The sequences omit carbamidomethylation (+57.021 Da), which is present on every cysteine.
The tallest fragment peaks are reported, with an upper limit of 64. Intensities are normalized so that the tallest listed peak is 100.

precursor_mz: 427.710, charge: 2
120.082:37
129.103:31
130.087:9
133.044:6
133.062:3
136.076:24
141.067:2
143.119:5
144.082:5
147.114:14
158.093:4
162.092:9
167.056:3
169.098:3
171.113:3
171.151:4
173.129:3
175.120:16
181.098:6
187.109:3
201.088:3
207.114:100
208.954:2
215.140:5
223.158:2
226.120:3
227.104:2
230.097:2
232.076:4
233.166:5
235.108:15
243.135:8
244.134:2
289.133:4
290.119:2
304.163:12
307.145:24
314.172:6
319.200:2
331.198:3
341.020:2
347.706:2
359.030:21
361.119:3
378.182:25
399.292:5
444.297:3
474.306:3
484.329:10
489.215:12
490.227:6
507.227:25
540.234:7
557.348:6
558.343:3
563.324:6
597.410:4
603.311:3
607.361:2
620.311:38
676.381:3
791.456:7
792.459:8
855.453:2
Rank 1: SFIEACK, probability 0.99
Mods: only the fixed ones; Elemental formula: C37H59N9O12S; Monoisotopic mass: 853.4004 Da; Intensity explained: 61%; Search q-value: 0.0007; Observed mass: 853.405 Da; Stretches of unproven order: S1-F2
Assigned peaks: {"y1+": 147.114, "y2+": 307.145, "y3+": 378.182, "y4+": 507.227, "y5+": 620.311, "b2+": 235.108, "y1-H2O+": 129.103, "y1-NH3+": 130.087, "y2-H2O+": 289.133, "y2-NH3+": 290.119, "y4-H2O+": 489.215, "a2+": 207.114, "internal EA": 201.088, "internal IE-CO": 215.140, "internal AC": 232.076, "internal IE": 243.135, "internal IEA": 314.172, "internal EAC": 361.119, "immonium F": 120.082, "immonium C(cam)": 133.044}

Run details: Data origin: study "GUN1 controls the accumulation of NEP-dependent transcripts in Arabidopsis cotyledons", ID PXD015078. The sample was taken from Arabidopsis thaliana. Conditions of this sample: strain: Col-0; genotype: wild type; material: seedlings (cotyledons); treatment: lincomycin; time: 6 days after sowing; extract: soluble protein fraction. Cleavage enzyme: trypsin. The instrument was Q Exactive.